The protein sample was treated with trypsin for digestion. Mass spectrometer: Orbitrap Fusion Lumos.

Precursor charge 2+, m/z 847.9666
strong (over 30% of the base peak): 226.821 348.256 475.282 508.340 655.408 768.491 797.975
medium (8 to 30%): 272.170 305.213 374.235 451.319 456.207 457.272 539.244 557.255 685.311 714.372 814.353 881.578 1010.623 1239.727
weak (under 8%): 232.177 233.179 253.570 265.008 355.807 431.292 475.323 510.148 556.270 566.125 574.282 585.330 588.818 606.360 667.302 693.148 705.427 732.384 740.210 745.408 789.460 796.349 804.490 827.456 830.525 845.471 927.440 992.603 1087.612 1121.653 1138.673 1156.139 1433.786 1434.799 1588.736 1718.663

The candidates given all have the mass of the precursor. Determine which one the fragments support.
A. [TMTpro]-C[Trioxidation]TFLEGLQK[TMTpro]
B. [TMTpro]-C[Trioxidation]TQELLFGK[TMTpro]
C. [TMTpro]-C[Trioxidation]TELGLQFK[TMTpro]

Chosen: B ([TMTpro]-C[Trioxidation]TQELLFGK[TMTpro]).

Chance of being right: 0.90
Peaks accounted for: cleaved tag 305.213, y1 451.319, b1 456.207, y2 508.340, b2-H2O 539.244, b2 557.255, y3 655.408, b3-H2O 667.302, b3 685.311, y4 768.491, b4-H2O 796.349, b4 814.353, y5 881.578, b5 927.440, y6-H2O 992.603, y6 1010.623, y7-NH3 1121.653, y7 1138.673, y8 1239.727